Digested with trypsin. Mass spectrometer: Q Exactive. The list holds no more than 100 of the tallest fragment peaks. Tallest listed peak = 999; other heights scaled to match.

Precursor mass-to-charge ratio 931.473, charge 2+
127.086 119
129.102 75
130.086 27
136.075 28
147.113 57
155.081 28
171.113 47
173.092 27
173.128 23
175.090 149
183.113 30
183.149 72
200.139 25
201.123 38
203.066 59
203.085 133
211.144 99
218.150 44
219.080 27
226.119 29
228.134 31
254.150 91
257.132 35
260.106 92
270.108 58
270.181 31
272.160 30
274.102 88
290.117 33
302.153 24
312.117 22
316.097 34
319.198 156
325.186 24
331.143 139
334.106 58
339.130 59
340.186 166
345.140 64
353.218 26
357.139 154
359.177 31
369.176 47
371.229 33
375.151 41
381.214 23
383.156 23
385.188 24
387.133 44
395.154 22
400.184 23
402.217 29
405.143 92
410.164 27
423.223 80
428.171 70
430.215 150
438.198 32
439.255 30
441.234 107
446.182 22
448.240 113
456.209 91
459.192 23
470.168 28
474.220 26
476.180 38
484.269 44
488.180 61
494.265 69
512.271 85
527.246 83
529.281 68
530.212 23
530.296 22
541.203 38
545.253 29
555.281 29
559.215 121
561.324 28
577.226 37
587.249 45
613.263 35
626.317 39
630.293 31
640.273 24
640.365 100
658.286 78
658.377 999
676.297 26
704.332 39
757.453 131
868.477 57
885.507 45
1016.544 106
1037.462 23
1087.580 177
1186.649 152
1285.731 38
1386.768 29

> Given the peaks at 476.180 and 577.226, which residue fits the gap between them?
Observed 101.046, residue mass 101.048, matched to threonine (T).

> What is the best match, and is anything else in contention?
AMSDATVVAMQVPLETAK
Posterior probability: 0.99
Other contenders: -

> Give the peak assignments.
| m/z | ion |
|---|---|
| 147.113 | y_1 |
| 218.150 | y_2 |
| 319.198 | y_3 |
| 448.240 | y_4 |
| 561.324 | y_5 |
| 658.377 | y_6 |
| 885.507 | y_8 |
| 1016.544 | y_9 |
| 1087.580 | y_10 |
| 1186.649 | y_11 |
| 1386.768 | y_13 |
| 203.085 | b_2 |
| 290.117 | b_3 |
| 405.143 | b_4 |
| 476.180 | b_5 |
| 577.226 | b_6 |
| 676.297 | b_7 |
| 129.102 | y_1-H2O |
| 130.086 | y_1-NH3 |
| 200.139 | y_2-H2O |
| 201.123 | y_2-NH3 |
| 640.365 | y_6-H2O |
| 868.477 | y_8-NH3 |
| 387.133 | b_4-H2O |
| 559.215 | b_6-H2O |
| 658.286 | b_7-H2O |
| 175.090 | a_2 |
| 155.081 | int. AT-H2O |
| 171.113 | int. VA |
| 173.092 | int. AT |
| 183.149 | int. PL-CO |
| 203.066 | int. SD |
| 211.144 | int. PL |
| 219.080 | int. MS |
| 228.134 | int. QV |
| 254.150 | int. ATV-H2O |
| 260.106 | int. MQ |
| 270.181 | int. VVA |
| 272.160 | int. ATV |
| 274.102 | int. SDA |
| 302.153 | int. VAM |
| 316.097 | int. MSD-H2O |
| 325.186 | int. QVP |
| 331.143 | int. AMQ |
| 334.106 | int. MSD |
| 340.186 | int. PLE |
| 359.177 | int. MQV |
| 371.229 | int. ATVV |
| 375.151 | int. SDAT |
| 430.215 | int. VAMQ |
| 439.255 | int. VPLE |
| 441.234 | int. PLET |
| 512.271 | int. PLETA |